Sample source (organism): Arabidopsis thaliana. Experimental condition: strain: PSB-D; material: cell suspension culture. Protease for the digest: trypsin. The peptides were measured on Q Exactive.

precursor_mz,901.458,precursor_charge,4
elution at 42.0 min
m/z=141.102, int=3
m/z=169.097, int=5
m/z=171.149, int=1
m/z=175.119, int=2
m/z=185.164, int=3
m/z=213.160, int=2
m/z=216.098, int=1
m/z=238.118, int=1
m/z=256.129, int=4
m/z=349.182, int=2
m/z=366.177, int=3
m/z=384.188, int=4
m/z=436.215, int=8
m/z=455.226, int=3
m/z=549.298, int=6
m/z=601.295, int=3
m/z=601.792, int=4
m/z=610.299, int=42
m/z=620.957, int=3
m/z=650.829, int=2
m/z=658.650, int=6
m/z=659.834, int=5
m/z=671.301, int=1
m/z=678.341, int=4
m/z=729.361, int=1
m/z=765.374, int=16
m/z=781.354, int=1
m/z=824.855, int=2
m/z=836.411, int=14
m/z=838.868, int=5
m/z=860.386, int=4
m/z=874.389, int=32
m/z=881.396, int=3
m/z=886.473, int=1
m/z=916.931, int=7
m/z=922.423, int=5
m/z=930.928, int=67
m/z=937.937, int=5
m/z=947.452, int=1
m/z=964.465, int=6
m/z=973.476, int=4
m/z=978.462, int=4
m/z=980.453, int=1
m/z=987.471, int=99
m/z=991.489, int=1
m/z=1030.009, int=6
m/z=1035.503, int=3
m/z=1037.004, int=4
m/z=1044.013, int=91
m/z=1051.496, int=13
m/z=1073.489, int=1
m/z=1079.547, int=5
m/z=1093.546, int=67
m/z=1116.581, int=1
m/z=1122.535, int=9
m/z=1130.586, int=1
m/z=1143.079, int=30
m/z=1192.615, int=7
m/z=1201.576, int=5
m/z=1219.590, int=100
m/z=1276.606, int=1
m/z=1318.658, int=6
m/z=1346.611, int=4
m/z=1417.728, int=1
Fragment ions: y1 +R (175.119), y3 +SS (349.182), y4 +S (436.215), y5 +I (549.298), y6 +E (678.341), y7 +S (765.374), y8 +A (836.411), y9 +Q (964.465), y10 +S (1051.496), y11 +A (1122.535), y12 +P (1219.590), y12(2+) (610.299), y13 +V (1318.658), y13(2+) (659.834), y14 +V (1417.728), b2 +IV (213.160), b14(2+) (781.354), b15(2+) +D (838.868), b16(2+) +A (874.389), b17(2+) +I (930.928), b17(3+) (620.957), b18(2+) +L (987.471), b18(3+) (658.650), b19(2+) +L (1044.013), b20(2+) +V (1093.546), b20(3+) (729.361), b21(2+) +V (1143.079), b22(2+) +V (1192.615), y12-H2O (1201.576), y12-H2O(2+) (601.295), y13-H2O(2+) (650.829), b17-NH3(2+) (922.423), b18-H2O(2+) (978.462), b19-NH3(2+) (1035.503), a2 (185.164), internal-PA-CO (141.102), internal-PA (169.097), internal-SQ (216.098), internal-PAS-H2O (238.118), internal-PAS (256.129), internal-PASQ (384.188), internal-PASQA (455.226)
Likeliest peptide: IVDESMIGEHAQHNDAILLVVVPASQASEISSSR
Est. probability: 99%
Chemical formula: C153H252N44O54S | Matched intensity: 91% | Bond coverage: 20 of 33 | Protein: dynamin GTPase (AXX17_At1g52690, A0A178WA01) | Protein positions: 151-184